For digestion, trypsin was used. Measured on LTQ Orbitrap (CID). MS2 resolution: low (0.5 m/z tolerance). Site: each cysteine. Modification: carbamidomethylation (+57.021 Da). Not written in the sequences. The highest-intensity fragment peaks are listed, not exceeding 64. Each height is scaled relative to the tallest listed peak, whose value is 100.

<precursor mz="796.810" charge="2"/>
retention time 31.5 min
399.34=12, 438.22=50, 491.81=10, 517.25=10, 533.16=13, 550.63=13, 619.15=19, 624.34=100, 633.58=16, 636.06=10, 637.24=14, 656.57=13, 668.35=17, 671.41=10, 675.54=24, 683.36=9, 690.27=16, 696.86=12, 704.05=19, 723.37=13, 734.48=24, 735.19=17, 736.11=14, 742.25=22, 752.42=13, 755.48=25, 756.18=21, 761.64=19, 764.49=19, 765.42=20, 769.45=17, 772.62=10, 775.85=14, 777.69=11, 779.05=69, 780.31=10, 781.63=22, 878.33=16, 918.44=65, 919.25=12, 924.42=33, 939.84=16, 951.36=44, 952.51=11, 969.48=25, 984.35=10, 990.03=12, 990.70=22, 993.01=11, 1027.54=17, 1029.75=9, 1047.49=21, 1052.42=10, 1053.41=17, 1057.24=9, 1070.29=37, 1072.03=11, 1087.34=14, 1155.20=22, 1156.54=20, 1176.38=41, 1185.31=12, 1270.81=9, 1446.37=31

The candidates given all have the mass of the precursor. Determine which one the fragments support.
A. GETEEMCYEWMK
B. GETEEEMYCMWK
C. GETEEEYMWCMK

Result: C, GETEEEYMWCMK. b and y ions matched: 5 for A, 8 for B and 11 for C.

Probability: 99%
Labelled peaks: 438.22 y3, 624.34 y4, 755.48 y5, 918.44 y6, 1047.49 y7, 1176.38 y8, 704.05 y10^2, 969.48 b8, 1446.37 b11, 399.34 b4-H2O, 951.36 b8-H2O, 919.25 y6+i, 952.51 b8-H2O+i